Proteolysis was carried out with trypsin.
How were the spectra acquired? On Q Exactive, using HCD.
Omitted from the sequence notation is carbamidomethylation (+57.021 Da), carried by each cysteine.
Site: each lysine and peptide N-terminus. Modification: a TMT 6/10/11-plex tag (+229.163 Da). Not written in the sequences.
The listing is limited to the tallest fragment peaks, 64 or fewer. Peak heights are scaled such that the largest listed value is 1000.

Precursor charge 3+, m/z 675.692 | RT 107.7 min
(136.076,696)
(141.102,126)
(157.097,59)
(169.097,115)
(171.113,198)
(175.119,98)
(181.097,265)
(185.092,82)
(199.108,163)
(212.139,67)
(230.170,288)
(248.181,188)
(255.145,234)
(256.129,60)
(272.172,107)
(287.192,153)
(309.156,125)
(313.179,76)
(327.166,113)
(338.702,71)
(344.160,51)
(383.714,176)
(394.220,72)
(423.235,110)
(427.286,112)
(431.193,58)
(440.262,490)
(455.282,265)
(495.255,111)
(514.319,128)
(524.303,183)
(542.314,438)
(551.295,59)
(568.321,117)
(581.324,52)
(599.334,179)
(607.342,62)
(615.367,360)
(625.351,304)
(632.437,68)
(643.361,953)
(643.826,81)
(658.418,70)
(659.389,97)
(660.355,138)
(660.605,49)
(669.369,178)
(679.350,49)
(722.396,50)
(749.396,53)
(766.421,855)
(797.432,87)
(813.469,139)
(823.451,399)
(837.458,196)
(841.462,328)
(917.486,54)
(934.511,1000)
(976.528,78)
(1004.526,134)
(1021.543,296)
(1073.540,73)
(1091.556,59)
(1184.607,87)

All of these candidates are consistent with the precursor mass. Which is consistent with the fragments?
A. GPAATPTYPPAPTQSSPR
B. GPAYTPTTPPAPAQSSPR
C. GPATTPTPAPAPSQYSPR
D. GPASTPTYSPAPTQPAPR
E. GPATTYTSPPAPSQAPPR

D, which is GPASTPTYSPAPTQPAPR. b and y ions that find a matching peak: 4 for A, 5 for B, 5 for C, 18 for D and 7 for E.

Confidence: 99%
Assignments:
  136.076 Imm-Y
  141.102 internal-PA-CO
  157.097 internal-SP-CO
  169.097 internal-PA
  171.113 internal-TP-CO
  175.119 y1
  181.097 internal-TP-H2O
  185.092 internal-SP
  199.108 internal-TP
  230.170 intact tag
  255.145 y2-NH3
  256.129 internal-PAS
  272.172 y2
  287.192 b1
  309.156 internal-PTQ-H2O
  327.166 internal-PTQ
  383.714 y7++
  423.235 y4-NH3
  427.286 a3
  440.262 y4
  455.282 b3
  495.255 internal-PAPTQ
  514.319 a4
  524.303 b4-H2O
  542.314 b4
  551.295 y5-NH3
  568.321 y5
  615.367 a5
  625.351 b5-H2O
  643.361 b5
  669.369 y6
  749.396 y7-NH3
  766.421 y7
  813.469 a7
  823.451 b7-H2O
  837.458 y8
  841.462 b7
  917.486 y9-NH3
  934.511 y9
  976.528 a8
  1004.526 b8
  1021.543 y10
  1073.540 b9-H2O
  1091.556 b9
  1184.607 y11